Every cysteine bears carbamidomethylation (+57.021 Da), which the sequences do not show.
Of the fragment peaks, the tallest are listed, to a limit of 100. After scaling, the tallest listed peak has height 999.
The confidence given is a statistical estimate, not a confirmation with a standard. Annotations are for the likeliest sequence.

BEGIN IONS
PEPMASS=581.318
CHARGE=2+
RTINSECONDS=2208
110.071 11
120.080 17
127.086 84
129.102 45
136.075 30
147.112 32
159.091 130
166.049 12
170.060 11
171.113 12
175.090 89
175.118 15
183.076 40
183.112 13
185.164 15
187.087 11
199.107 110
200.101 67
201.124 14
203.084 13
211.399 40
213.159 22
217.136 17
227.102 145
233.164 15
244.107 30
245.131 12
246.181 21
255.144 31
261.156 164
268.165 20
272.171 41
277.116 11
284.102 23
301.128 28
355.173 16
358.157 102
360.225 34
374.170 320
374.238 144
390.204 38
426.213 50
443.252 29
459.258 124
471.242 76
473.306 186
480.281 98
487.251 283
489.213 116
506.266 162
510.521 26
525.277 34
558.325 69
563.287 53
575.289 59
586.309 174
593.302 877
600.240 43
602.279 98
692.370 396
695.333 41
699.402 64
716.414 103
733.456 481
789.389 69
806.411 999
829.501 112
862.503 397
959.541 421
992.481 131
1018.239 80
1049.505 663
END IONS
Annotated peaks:
y1 +K: 147.112
y2 +N: 261.156
y3 +I: 374.238
y4 +V: 473.306
y6 +FI: 733.456
y7 +E: 862.503
y8 +P: 959.541
y8++: 480.281
b2 +AM: 203.084
y1-H2O: 129.102
a2: 175.090
int FIV: 360.225
int PEF: 374.170
int EFI: 390.204
int PEFI: 487.251
int PEFIVI: 699.402
imm F: 120.080
Suggested sequence: AMPEFIVINK (near certain, 99%)
Elemental formula: C54H88N12O14S
Calculated monoisotopic mass: 1160.6264 Da
Matched intensity: 33%
Bond coverage: 7 of 9
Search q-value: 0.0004
Source protein: Uncharacterized protein (PPAR00522_LOCUS380, A0A7S0UM43)
Stretches of unproven order: A1-M2, F5-I6
Likely interfering peptide: LGWNVSFSPR, charge 2, m/z 581.80; its peaks: b2 171.113, y1 175.118, y2 272.171, y4 506.266, y5 593.302, y6 692.370, y7 806.411, y9 1049.505

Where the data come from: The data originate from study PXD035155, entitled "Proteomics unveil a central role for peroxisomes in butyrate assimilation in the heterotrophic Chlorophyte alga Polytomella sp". The sample was sourced from Polytomella sp. SAG 198.80. Conditions of this sample: strain: SAG 198.80; material: cells; medium: HBP medium with butyrate (1 gC/L); time: exponential growth phase. Proteolysis: trypsin. MS used: Q Exactive HF.